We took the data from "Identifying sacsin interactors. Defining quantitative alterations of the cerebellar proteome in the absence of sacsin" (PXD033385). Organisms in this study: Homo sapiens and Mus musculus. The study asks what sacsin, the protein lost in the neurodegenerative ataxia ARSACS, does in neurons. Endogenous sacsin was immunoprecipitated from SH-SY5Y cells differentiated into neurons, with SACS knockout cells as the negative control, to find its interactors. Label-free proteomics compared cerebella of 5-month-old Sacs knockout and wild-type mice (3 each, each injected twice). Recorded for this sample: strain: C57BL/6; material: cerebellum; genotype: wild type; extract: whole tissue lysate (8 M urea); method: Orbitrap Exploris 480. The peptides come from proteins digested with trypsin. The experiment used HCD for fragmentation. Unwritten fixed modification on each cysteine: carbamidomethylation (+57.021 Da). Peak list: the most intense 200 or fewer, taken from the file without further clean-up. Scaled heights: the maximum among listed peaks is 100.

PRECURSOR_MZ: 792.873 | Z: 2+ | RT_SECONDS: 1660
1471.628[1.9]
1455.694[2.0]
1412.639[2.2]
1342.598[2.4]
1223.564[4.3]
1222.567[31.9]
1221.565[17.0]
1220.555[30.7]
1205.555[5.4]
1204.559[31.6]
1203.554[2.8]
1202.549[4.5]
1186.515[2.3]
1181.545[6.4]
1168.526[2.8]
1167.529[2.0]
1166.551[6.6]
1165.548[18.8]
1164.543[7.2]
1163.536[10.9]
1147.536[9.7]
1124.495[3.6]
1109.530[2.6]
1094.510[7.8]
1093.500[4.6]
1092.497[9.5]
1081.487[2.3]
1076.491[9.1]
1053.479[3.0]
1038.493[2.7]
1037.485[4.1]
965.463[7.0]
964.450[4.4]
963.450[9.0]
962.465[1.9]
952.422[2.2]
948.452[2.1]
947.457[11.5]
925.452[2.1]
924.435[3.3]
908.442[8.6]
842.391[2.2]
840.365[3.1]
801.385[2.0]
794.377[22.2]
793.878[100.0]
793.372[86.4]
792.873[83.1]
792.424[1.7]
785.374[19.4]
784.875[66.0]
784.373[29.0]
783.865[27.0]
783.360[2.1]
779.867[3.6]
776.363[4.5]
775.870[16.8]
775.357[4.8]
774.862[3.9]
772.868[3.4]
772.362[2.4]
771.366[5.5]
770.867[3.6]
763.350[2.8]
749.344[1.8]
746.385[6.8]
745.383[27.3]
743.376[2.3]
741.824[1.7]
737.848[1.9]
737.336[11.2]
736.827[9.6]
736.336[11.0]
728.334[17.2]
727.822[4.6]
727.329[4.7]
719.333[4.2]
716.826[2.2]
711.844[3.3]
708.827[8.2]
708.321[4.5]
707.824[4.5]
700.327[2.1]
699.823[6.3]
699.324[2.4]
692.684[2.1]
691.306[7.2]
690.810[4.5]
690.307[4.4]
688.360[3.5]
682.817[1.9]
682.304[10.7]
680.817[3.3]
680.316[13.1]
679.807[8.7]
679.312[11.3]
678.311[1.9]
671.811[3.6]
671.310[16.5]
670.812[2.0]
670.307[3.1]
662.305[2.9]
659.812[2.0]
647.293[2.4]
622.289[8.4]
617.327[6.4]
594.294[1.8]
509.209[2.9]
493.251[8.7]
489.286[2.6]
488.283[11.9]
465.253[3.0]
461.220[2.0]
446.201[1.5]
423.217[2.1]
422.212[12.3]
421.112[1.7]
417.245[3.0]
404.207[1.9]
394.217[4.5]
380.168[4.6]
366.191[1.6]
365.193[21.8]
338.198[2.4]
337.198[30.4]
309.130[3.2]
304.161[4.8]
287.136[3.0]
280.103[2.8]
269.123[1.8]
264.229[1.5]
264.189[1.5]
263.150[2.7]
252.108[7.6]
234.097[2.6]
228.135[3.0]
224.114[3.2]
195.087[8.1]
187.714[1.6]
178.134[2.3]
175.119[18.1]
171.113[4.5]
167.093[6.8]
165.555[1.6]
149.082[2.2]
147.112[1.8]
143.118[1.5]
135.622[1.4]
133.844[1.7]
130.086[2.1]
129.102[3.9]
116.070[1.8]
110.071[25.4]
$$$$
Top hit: LEERTGYGGGFNER
Chance of being right: 90%
Alternatives: n/a
Modified residues: none | Chemical formula: C67H101N21O24 | Calculated monoisotopic mass: 1583.7328 Da | Bonds covered: 7 of 13 | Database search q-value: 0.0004 | Measured neutral mass: 1583.731 Da
Labelled peaks:
175.119 y_1
287.136 y_2-NH3
304.161 y_2
622.289 y_5
679.312 y_6
727.329 y_13-H2O^2+
736.336 y_7
783.865 precursor-H2O^2+
784.373 precursor-H2O^2+ isotope
792.873 precursor^2+
793.372 precursor^2+ isotope
793.878 precursor^2+ 2nd isotope
794.377 precursor^2+ 3rd isotope
963.450 b_9
964.450 b_9 isotope
1167.529 b_11
1168.526 b_11 isotope
1342.598 y_12